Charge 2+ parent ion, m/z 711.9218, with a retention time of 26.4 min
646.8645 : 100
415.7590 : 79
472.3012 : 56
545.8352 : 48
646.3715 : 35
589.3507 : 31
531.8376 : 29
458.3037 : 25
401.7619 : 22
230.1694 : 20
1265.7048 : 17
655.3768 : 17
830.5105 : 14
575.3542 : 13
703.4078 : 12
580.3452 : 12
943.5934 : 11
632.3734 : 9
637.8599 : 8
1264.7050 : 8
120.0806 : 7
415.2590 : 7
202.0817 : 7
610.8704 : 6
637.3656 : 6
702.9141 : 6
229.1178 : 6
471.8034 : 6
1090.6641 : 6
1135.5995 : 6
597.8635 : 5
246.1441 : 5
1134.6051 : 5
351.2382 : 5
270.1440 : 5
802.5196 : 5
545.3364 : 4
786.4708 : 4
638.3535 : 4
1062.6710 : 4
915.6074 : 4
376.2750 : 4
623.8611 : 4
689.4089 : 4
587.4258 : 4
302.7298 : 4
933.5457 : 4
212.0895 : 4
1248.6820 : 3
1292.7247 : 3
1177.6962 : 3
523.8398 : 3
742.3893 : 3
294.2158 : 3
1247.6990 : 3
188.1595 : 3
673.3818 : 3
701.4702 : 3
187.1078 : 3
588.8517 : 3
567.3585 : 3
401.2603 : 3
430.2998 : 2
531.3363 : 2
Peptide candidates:
- [TMT6plex]-K[TMT6plex]NELFSNL - 0.99
Chemical formula: C59[13C]8H109N13[15N]2O18 | Precursor error: +0.4 ppm | Intensity explained: 40% | Cleavages seen: 7 of 7 | Neutral mass: 1421.829 Da
Peak labels: 120.0806 imm(F), 229.1178 y2-NH3, 230.1694 tag ion, 246.1441 y2, 472.3012 b4++, 545.8352 b5++, 580.3452 b6-H2O++, 587.4258 b1, 589.3507 b6++, 637.3656 b7-H2O++, 637.8599 b7-NH3++, 646.3715 b7++, 701.4702 b2, 702.9141 precursor-H2O++, 703.4078 precursor-NH3++, 802.5196 a3, 830.5105 b3, 943.5934 b4, 1062.6710 a5, 1090.6641 b5, 1177.6962 b6

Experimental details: The biological source of the sample is Gallus gallus. Recorded for this sample: strain: specific-pathogen-free chicken; material: bursa of Fabricius; fraction: 8. The protease here was trypsin. Spectra were recorded on Q Exactive Plus using HCD fragmentation.